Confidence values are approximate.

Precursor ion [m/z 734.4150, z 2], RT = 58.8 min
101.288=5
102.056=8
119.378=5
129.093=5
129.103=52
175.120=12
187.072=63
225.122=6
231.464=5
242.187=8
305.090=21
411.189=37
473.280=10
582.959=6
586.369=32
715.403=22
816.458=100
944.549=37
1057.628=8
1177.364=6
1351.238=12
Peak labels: 175.12 (y(1)); 473.28 (y(4)); 586.37 (y(5)); 715.40 (y(6)); 816.46 (y(7)); 944.55 (y(8)); 1057.63 (y(9)); 225.12 (b(2)); 411.19 (b(4)); 187.07 (int(GE)); 242.19 (int(LK)); 102.06 (Imm-E)
Rank 1: [Gln->pyro-Glu]-QLGELKTELGQLR (confidence 99%)
Modifications: cyclisation to pyroglutamate on the N-terminus
Formula: C64H110N18O21
Mass error: +4.2 ppm
Explained intensity: 75%
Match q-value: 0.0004
Protein match: 60S ribosomal protein L35 (SMACR_04365, A0A8S9A0P2)
Protein's organism: Sordaria macrospora
Measured neutral mass: 1466.815 Da

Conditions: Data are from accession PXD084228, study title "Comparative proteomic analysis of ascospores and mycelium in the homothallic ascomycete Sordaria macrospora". The material is from Sordaria macrospora. Sample conditions: genotype: wild type; medium: SWG medium. Enzyme: trypsin. Spectra were recorded on Q Exactive HF using HCD fragmentation.